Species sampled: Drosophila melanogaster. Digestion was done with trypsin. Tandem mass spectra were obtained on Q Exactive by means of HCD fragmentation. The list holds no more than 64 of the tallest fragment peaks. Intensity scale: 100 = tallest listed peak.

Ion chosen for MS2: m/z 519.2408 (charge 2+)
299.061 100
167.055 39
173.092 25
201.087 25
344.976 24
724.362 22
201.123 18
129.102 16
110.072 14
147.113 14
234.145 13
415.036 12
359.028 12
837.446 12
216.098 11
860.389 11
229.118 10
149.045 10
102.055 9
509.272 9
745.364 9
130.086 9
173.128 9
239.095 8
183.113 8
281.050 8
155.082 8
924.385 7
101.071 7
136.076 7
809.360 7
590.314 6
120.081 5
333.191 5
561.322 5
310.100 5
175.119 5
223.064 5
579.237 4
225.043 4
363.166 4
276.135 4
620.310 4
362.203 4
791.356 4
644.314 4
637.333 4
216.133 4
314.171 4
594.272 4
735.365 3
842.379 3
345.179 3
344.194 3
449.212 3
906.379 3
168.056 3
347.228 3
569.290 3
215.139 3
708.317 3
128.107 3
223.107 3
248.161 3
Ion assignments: 147.113: y1 | 333.191: y2 | 594.272: y4 | 708.317: y5 | 809.360: y6 | 924.385: y7 | 229.118: b2 | 129.102: y1-H2O | 130.086: y1-NH3 | 644.314: y5-CH4SO | 745.364: y6-CH4SO | 791.356: y6-H2O | 860.389: y7-CH4SO | 906.379: y7-H2O | 201.123: a2
Proposed peptides: {"IDTNNM(ox)WK": "90%"}
Bond coverage: 6 of 7 | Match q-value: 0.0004